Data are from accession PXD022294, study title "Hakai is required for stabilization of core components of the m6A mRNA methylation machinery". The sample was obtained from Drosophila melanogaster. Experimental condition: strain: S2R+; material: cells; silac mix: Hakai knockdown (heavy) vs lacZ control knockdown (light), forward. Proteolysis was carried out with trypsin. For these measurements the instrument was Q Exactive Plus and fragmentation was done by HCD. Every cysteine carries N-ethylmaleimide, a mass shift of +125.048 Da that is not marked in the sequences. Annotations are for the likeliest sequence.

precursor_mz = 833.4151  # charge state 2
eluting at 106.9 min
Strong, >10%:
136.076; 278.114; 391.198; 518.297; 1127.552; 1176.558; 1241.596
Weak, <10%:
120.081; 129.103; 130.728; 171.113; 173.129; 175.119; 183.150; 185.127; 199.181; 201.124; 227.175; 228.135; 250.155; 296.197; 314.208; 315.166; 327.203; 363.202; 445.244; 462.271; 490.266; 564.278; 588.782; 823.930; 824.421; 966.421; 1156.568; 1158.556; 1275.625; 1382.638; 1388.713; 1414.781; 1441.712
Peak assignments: 966.421 = y9+ | 1176.558 = y11+ | 588.782 = y11++ | 1275.625 = y12+ | 1388.713 = y13+ | 278.114 = b2+ | 391.198 = b3+ | 490.266 = b4+ | 129.103 = y1-H2O+ | 1158.556 = y11-H2O+ | 363.202 = a3+ | 462.271 = a4+ | 173.129 = internal-IS-CO | 201.124 = internal-IS | 228.135 = internal-NL | 327.203 = internal-NLV | 136.076 = Imm-Y
Top candidate: YNLVPISDVSGMENK, 90%
Modifications: none
Elemental formula: C72H116N18O25S
Protein match: Replication protein A 70 kDa DNA-binding subunit (RPA1, Q24492)
Location: 284-298
Stretches of unproven order: Y1-N2, P5-I6, S7-K15